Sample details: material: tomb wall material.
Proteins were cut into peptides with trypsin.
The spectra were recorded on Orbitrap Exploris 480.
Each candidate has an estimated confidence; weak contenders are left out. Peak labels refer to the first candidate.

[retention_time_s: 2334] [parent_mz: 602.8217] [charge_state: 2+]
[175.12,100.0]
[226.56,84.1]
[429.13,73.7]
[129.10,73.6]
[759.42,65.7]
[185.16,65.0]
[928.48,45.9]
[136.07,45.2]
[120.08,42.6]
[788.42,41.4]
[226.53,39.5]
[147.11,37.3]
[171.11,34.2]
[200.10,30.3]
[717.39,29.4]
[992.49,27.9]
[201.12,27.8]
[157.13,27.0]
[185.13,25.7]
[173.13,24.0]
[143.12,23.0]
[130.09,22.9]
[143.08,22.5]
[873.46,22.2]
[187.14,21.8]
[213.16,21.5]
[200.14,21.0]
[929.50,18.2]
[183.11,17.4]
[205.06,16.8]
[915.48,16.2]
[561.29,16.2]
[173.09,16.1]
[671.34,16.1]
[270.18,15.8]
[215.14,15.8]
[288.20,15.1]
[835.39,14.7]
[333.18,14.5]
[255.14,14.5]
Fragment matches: 175.12 [y1 +R]; 333.18 [y3 +SA]; 561.29 [y5 +LD]; 717.39 [y7 +GV]; 788.42 [y8 +A]; 992.49 [y10 +GM[Oxidation]]; 213.16 [b2 +VL]; 270.18 [b3 +G]; 928.48 [y10-CH4SO]; 185.16 [a2]
What it could be:
* VLGM[Oxidation]AGVLDSAR	0.99
Modifications: oxidation on M4; Intensity explained: 29%; Neutral mass: 1203.629 Da